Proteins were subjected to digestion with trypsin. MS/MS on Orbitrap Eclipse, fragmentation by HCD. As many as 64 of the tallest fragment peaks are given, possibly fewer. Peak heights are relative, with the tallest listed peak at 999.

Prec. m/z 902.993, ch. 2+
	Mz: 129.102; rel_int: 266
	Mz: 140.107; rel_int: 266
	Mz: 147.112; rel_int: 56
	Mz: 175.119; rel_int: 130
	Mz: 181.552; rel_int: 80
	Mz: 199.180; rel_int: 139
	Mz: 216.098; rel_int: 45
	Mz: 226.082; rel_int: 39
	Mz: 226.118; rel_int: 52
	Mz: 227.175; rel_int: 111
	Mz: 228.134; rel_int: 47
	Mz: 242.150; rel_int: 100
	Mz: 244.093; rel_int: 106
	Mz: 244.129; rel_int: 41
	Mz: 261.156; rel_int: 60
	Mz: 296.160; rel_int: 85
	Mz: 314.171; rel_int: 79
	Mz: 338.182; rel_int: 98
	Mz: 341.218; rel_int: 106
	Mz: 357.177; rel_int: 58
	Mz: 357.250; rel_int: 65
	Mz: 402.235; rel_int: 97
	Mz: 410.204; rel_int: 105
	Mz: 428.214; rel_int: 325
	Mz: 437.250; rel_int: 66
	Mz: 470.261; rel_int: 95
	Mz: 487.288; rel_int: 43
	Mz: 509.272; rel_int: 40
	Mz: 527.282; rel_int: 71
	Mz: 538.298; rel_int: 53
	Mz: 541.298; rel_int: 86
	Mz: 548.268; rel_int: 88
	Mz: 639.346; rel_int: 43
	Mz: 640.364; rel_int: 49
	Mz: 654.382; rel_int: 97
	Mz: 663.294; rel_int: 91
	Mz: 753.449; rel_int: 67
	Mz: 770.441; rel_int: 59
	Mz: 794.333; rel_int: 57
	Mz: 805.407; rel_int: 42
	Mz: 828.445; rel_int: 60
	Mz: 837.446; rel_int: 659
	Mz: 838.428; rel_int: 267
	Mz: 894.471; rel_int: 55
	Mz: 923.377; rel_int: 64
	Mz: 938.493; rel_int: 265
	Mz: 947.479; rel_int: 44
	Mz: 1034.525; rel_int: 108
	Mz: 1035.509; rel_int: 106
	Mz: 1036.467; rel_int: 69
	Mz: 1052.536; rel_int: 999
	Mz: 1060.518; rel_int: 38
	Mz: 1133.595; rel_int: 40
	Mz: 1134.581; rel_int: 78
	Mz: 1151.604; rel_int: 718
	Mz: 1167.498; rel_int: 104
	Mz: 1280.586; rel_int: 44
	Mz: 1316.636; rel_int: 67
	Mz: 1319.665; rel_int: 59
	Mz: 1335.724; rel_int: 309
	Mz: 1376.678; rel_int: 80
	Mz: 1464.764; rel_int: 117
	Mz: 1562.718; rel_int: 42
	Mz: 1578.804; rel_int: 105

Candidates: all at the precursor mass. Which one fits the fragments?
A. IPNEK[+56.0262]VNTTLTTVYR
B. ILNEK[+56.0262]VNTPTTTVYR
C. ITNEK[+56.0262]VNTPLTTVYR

B (ILNEK[+56.0262]VNTPTTTVYR). Looking at matched b and y ions, we get 6 for A, 17 for B and 6 for C.

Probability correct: 90%
Identified fragments: y9 1052.536; y10 1151.604; y7 837.446; int(NEK[+56.0262]) 428.214; y11 1335.724; y8 938.493; a2 199.180; y1 175.119; y12 1464.764; b2 227.175; y9-H2O 1034.525; int(NE) 244.093; y9-NH3 1035.509; b3 341.218; y13 1578.804; int(NEK[+56.0262]-H2O) 410.204; y2 338.182; b5 654.382; b4 470.261; int(LNEK[+56.0262]) 541.298; int(EK[+56.0262]-H2O) 296.160; int(EK[+56.0262]) 314.171; y10-NH3 1134.581; int(NEK[+56.0262]V) 527.282; b6 753.449; y3 437.250; int(LNE) 357.177; prec-NH3²⁺ 894.471; y4 538.298; int(LN) 228.134; int(NT) 216.098; y5 639.346; y10-H2O 1133.595; int(NE-H2O) 226.082